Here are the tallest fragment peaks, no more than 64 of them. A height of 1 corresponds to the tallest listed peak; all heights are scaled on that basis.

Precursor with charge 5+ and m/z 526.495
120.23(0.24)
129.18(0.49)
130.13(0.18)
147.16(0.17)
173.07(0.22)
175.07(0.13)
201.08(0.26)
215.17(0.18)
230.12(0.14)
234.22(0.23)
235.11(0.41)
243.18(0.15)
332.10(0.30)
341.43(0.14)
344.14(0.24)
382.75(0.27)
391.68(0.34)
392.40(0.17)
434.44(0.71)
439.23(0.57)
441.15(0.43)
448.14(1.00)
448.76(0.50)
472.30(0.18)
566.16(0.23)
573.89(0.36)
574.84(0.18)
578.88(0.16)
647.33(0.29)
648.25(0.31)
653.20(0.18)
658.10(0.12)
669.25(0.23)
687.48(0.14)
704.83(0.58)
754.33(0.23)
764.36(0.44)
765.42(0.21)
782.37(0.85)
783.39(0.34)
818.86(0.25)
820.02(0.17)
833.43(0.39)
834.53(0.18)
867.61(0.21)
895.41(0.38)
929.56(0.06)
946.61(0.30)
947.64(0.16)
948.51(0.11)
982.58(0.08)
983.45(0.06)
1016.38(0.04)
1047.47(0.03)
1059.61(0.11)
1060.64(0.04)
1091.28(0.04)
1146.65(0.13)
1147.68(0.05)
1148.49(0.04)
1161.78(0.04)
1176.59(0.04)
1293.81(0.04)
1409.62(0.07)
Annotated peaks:
y1+ +K	147.16
y2+ +S	234.22
y7+	833.43
y8+ +L	946.61
y9+ +I	1059.61
y10+ +S	1146.65
y10++	573.89
y11+ +F	1293.81
y11++	647.33
y12++ +D	704.83
y14++ +PM	818.86
y15++ +P	867.61
y15+++	578.88
b2+ +IE	243.18
b7++	341.43
b8+ +T	782.37
b8++	391.68
b9+ +L	895.41
b9++	448.14
y1-H2O+	129.18
y3-H2O+	344.14
y6-NH3+	687.48
y8-NH3+	929.56
b8-H2O+	764.36
a2+	215.17
a8+	754.33
b4-NH3+ or b9-H2O++	439.23
immonium F	120.23
b8-H2O+ M+1	765.42
b8+ M+1	783.39
y7+ M+1	834.53
y8+ M+1	947.64
y9+ M+1	1060.64
y10+ M+1	1147.68
Interpretation: IEGRPGATLPPMDFSILETKLKSK (confidence 0.99)
Modified residues: none
Chemical formula: C118H198N30O35S
Explained intensity: 62%
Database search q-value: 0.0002
Protein: Pyruvate carboxylase (LOC108715122, A0A1L8GCZ4)
Position in protein: 974-997
Neutral mass: 2627.439 Da
Order not fixed by the main ion series: I1-E2, G3-A7, P11-M12, E18-K22

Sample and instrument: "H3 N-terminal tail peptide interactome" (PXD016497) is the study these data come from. Organism(s): Xenopus laevis. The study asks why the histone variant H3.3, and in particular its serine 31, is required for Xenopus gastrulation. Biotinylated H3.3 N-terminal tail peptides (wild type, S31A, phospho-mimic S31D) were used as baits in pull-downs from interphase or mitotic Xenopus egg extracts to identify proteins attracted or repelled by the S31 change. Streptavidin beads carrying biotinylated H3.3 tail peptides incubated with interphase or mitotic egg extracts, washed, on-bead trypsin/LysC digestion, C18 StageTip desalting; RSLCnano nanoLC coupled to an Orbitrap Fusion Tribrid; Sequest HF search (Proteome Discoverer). Recorded for this sample: material: egg extract; extract: biotinylated H3.3 N-terminal tail peptide pull-down, streptavidin beads. Enzymatic digestion was performed using trypsin. These are HCD spectra. Fragment masses are of low resolution, good to about 0.5 m/z.